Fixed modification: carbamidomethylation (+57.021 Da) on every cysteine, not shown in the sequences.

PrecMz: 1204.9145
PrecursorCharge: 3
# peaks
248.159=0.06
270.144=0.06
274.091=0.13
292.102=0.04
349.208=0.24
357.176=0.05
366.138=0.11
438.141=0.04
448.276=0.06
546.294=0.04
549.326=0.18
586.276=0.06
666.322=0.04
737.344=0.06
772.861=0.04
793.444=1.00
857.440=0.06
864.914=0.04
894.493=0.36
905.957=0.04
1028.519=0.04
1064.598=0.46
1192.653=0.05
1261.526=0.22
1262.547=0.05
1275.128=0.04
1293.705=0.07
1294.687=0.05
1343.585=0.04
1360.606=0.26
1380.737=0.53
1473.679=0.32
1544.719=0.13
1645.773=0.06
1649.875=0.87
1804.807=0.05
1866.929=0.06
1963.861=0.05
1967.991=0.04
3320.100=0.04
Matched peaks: y2 +TK = 248.16, y3 +T = 349.21, y4 +V = 448.28, y5 +T = 549.33, y7 +PF = 793.44, y8 +T = 894.49, y10 +GL = 1064.60, y11 +Q = 1192.65, y12 +T = 1293.71, y13 +S = 1380.74, y16 +P[Oxidation]GV = 1649.88, y18 +GC = 1866.93, y19 +T = 1967.99, b5 = 666.32, b10 = 1261.53, b11 +V = 1360.61, b12 +L = 1473.68, b12 2+ = 737.34, b13 +A = 1544.72, b13 2+ = 772.86, b14 +T = 1645.77, b17 +TGC = 1963.86, b11-NH3 = 1343.59, b15-H2O 2+ = 864.91, internal-P[Oxidation]GV = 270.14, internal-P[Oxidation]GVS = 357.18, internal-CNY = 438.14, internal-PFTVT = 546.29
Top candidate: KFDFQGTCNYVLATTGCP[Oxidation]GVSTQGLTPFTVTTK
Est. probability: 0.70
Other candidates: anything else - 0.30

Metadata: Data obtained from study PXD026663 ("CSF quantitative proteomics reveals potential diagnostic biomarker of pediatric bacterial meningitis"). Sample source (organism): Homo sapiens. Sample details: material: cerebrospinal fluid. Digestion of the proteins employed trypsin. Source instrument: Q Exactive. Processing: isotope clusters collapsed and converted to charge 1; other peaks left as measured.